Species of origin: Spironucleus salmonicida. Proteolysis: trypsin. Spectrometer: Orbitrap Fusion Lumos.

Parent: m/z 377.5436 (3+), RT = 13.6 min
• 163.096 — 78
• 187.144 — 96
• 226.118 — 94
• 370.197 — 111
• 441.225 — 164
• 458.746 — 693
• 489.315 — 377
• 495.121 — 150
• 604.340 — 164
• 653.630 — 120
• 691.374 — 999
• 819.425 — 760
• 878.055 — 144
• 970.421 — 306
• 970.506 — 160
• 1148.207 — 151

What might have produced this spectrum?
ITPQSDVSRK (prob. 99%)

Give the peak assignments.
187.144  a2
226.118  internal PQ
458.746  y8 2+
489.315  y4
604.340  y5
691.374  y6
819.425  y7

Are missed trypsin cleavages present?
After R9; 1 in total.

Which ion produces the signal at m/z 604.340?
For m/z 604.340, the assignment is y5: the last 5 residues (DVSRK), charge 1+.